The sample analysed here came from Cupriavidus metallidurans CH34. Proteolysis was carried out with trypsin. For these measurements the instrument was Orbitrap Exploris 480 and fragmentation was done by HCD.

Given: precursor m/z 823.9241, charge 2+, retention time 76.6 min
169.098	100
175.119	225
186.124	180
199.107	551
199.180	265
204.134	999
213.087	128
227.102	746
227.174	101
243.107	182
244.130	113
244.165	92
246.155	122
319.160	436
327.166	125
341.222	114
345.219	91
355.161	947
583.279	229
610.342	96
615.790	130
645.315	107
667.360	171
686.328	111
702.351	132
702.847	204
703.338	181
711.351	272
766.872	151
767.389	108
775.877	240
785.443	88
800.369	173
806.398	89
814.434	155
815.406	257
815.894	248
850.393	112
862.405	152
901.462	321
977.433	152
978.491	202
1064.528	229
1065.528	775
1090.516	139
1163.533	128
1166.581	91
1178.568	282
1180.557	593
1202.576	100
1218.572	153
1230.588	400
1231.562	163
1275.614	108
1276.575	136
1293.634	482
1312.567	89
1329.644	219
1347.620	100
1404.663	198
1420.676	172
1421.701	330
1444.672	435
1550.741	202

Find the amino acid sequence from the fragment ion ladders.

At charge 2+, a precursor m/z of 823.9241 gives a neutral mass of 1645.834 Da.

Stepping through the y ions from the C-terminus, beginning from water plus a proton (19.018):
y1 175.119: +156.101 = R
y2 246.155: +71.036 = A
y3 345.219: +99.064 = V
y5 610.342: +265.123 = a gap that fits H + Q (order open)
y6 667.360: +57.018 = G
y7 814.434: +147.074 = F
y8 901.462: +87.028 = S
y9 1064.528: +163.066 = Y
y10 1178.568: +114.040 = N
y12 1420.676: +242.108 = a gap that fits E + L/I, or N + Q (order open)
What remains between the final y ion and the whole peptide (MH+)? 226.16 = a mass that would fit L/I + L/I

b ions in order from the N-terminus, measured from a proton (1.007):
b2 227.174: +226.167 = a mass that would fit L/I + L/I
b3 341.222: +114.048 = N

Between the cleavages of b 341.222 and y 1178.568, by the precursor mass: 128.06 = Q

The steps fix <226.167>NQNYSFG<265.123>VAR, where a mass stands for residues that they leave open.

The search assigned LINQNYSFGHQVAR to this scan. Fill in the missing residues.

The gap of 226.167 is LI, calculated 226.168.
The gap of 265.123 is HQ, calculated 265.117.
Total: 1645.832 Da calculated, 1645.834 Da from the precursor.

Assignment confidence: confident
Fragment assignments: 901.462 [y8], 1178.568 [y10], 199.180 [a2], 815.406 [precursor-NH3++], 1064.528 [y9], 175.119 [y1], 1420.676 [y12], 667.360 [y6], 814.434 [y7], 246.155 [y2], 341.222 [b3], 767.389 [y13++], 645.315 [y11-NH3++], 227.174 [b2], 610.342 [y5], 345.219 [y3]